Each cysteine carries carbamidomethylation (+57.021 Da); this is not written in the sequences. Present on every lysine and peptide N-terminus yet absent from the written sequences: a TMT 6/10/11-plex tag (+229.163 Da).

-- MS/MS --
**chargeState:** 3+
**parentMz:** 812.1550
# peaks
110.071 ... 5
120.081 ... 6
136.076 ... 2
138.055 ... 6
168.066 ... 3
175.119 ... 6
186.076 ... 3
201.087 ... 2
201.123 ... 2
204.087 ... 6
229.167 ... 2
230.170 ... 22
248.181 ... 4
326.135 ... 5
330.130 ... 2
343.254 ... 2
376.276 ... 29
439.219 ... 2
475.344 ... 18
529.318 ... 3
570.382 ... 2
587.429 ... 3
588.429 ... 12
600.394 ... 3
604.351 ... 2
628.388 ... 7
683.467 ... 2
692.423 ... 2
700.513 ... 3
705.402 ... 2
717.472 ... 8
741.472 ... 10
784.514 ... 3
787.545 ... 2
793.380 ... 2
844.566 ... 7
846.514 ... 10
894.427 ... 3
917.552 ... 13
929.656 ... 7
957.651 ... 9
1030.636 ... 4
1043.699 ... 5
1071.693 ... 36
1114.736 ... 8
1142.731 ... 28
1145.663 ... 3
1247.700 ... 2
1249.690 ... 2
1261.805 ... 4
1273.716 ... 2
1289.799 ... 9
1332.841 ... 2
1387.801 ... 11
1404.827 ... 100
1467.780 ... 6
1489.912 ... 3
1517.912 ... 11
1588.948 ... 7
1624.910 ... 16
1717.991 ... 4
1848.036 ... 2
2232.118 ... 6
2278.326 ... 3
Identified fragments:
- immonium F, 120.081
- int. AE, 201.087
- int. LS, 201.123
- tag ion, 230.170
- int. AEE, 330.130
- y(1), 376.276
- y(2), 475.344
- b(1), 587.429
- y(3), 588.429
- b(2), 700.513
- y(4), 717.472
- b(3), 787.545
- b(4), 844.566
- y(5), 846.514
- y(6), 917.552
- a(5), 929.656
- b(5), 957.651
- y(7), 1030.636
- a(6), 1043.699
- b(6), 1071.693
- a(7), 1114.736
- b(7), 1142.731
- y(8), 1145.663
- a(8), 1261.805
- b(8), 1289.799
- b(9)-NH3, 1387.801
- b(9), 1404.827
- a(10), 1489.912
- b(10), 1517.912
- b(11), 1588.948
- b(12), 1717.991
- y(15), 1848.036
Candidate sequences:
* KLSGLNAFDIAEELVK - 99%
PTMs: only the fixed ones
Calculated monoisotopic mass: 2433.4451 Da
Precursor mass error: -0.8 ppm
Bond coverage: 15 of 15
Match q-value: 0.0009
Protein's organism: Homo sapiens
Measured neutral mass: 2433.443 Da

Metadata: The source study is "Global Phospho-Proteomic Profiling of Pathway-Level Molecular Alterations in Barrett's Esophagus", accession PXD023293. Source organism: Homo sapiens. Sample details: material: esophageal biopsy; multiplexed: Barrett's esophagus, paired adjacent normal and non-Barrett's control biopsies. Digestion protease: trypsin. Instrument = Q Exactive HF-X. These are deconvoluted peaks, so an ion of higher charge, the precursor included, can appear at its 1+ m/z.